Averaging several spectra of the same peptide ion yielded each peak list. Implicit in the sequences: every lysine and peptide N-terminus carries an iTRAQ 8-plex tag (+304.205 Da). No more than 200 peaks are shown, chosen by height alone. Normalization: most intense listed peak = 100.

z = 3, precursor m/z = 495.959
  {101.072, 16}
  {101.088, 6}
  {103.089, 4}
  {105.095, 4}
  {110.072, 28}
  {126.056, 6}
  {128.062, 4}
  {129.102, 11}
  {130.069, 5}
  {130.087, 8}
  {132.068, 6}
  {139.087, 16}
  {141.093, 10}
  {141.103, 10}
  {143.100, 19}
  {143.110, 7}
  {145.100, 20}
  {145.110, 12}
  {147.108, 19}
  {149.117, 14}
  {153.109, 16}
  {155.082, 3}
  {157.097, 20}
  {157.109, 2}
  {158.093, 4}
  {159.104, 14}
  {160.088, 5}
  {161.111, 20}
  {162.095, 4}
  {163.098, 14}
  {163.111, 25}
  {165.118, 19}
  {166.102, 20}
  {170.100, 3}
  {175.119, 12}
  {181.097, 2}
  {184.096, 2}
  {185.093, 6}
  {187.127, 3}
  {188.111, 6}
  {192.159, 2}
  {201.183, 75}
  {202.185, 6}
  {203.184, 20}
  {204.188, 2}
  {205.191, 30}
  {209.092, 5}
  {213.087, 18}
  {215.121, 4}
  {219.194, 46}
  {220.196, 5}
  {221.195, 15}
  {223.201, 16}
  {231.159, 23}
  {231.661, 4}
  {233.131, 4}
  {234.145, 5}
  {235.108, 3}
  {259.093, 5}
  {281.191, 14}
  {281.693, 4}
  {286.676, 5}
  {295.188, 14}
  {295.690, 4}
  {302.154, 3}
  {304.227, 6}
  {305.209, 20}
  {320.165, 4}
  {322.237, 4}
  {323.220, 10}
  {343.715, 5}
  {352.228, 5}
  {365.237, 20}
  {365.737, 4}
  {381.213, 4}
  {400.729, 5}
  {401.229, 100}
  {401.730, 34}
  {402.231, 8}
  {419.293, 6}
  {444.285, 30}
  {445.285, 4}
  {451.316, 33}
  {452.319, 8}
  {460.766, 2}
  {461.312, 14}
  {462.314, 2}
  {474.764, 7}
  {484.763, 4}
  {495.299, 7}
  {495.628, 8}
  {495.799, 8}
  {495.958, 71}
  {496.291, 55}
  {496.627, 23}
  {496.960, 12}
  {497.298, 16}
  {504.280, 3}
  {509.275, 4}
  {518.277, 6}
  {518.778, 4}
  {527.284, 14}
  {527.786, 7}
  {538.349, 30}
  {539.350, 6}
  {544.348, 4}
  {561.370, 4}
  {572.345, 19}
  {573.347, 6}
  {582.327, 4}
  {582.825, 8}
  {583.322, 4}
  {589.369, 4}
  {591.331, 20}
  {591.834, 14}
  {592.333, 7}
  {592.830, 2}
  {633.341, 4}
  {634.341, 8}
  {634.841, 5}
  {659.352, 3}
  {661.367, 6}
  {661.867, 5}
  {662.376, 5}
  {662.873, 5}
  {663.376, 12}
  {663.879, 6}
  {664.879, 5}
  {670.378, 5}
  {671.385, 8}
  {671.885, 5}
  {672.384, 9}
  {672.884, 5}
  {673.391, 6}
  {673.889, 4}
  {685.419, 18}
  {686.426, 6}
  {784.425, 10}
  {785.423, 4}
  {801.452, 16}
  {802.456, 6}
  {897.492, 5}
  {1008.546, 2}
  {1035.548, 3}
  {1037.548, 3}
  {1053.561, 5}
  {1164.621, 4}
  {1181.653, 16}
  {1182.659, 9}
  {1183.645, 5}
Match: RQPDFSK
ID confidence: very strong, 99%
Alternative assignments: nothing close
Mods: only the fixed ones
Calculated monoisotopic mass: 1484.8561 Da
Bonds covered: 6 of 6
Source protein: 1,4-dihydroxy-2-naphthoyl-CoA synthase (menB, P0ABU0)
Taxon: Escherichia coli
Residues whose order the peaks leave open: none
Peak annotations:
| m/z | ion |
|---|---|
| 101.072 | imm Q |
| 231.159 | b1²⁺ |
| 231.661 | b1²⁺ 13C |
| 286.676 | b2-NH3²⁺ |
| 295.188 | b2²⁺ |
| 295.690 | b2²⁺ 13C |
| 305.209 | intact tag |
| 343.715 | b3²⁺ |
| 400.729 | y4²⁺ |
| 401.229 | b4²⁺ |
| 401.730 | b4²⁺ 13C |
| 402.231 | b4²⁺ 13C2 |
| 451.316 | y1 |
| 452.319 | y1 13C |
| 461.312 | b1 |
| 462.314 | b1 13C |
| 474.764 | b5²⁺ |
| 495.958 | parent³⁺ |
| 496.291 | parent³⁺ 13C |
| 496.627 | parent³⁺ 13C2 |
| 496.960 | parent³⁺ 13C3 |
| 504.280 | y6-H2O²⁺ |
| 509.275 | b6-H2O²⁺ |
| 518.277 | b6²⁺ |
| 518.778 | b6²⁺ 13C |
| 538.349 | y2 |
| 539.350 | y2 13C |
| 561.370 | a2 |
| 572.345 | b2-NH3 |
| 573.347 | b2-NH3 13C |
| 589.369 | b2 |
| 685.419 | y3 |
| 686.426 | y3 13C |
| 784.425 | b4-NH3 |
| 785.423 | b4-NH3 13C |
| 801.452 | b4 |
| 802.456 | b4 13C |
| 897.492 | y5 |
| 1035.548 | b6 |

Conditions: The material is from Escherichia coli. The experiment used HCD for fragmentation.